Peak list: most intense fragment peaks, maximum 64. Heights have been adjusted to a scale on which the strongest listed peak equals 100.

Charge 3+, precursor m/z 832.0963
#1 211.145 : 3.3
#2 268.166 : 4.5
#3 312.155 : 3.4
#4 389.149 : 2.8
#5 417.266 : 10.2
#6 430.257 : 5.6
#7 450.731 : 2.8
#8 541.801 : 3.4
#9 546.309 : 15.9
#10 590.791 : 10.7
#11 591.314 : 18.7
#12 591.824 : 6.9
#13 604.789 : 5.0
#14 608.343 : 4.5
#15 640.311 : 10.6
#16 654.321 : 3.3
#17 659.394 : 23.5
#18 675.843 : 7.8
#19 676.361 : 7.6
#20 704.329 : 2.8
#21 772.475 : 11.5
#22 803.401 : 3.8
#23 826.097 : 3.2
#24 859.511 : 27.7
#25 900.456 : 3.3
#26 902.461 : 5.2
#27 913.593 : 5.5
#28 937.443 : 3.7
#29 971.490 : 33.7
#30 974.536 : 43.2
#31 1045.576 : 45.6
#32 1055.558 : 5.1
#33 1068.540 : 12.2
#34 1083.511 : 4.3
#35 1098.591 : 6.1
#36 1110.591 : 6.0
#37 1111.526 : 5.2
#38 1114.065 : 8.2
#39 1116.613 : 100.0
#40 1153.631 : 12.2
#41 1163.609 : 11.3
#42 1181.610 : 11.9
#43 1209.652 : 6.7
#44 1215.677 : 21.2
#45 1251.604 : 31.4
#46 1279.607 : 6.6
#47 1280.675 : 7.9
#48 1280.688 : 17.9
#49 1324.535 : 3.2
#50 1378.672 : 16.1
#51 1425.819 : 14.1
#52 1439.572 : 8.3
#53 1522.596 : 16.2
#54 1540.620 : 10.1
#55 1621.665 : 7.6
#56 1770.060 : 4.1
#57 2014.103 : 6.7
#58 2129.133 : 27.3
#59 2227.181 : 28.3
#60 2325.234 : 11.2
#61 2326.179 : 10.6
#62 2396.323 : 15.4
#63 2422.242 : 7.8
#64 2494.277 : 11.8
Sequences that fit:
  APVDEDR[+6.0201]LS[+79.9663]PLVAADSLLEHVR[+6.0201] [99%]
Elemental formula: C92[13C]12H173N30O38P
Calculated monoisotopic mass: 2493.2667 Da
Bonds covered: 13 of 21
Protein: Transcription factor E2F1 (E2F1, Q01094)
Location: 367-388
Species: Homo sapiens
Measured neutral mass: 2493.267 Da
Order taken from the database: A1-P2, D4-L8, P10-L11, H20-R22
Peak identities:
211.15  internal PL
268.17  b3
312.16  internal PVD
417.27  y3
430.26  y7^2
546.31  y4
591.31  b11-H3PO4^2
608.34  y11^2
640.31  b11^2
659.39  y5
676.36  b13-H3PO4^2
772.48  y6
826.10  parent-H2O^3
859.51  y7
902.46  b8
971.49  b9-H3PO4
974.54  y8
1045.58  y9
1068.54  b10-H3PO4
1098.59  y10-H2O
1114.07  y19^2
1116.61  y10
1163.61  y20^2
1215.68  y11
1251.60  a11
1279.61  b11
1280.69  b12-H3PO4
1378.67  b12
1425.82  y13
1770.06  y16-H3PO4
2014.10  y18-H3PO4
2129.13  y19-H3PO4
2325.23  y21-H3PO4
2326.18  y20
2494.28  parent

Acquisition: In terms of species, the sample is from Homo sapiens. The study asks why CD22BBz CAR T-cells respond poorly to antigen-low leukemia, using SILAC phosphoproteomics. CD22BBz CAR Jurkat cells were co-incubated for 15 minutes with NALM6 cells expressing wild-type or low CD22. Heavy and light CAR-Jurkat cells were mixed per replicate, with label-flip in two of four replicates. Proteolysis was carried out with trypsin. Spectra from Q Exactive HF-X. Note that fragments of known charge are reported as if singly charged.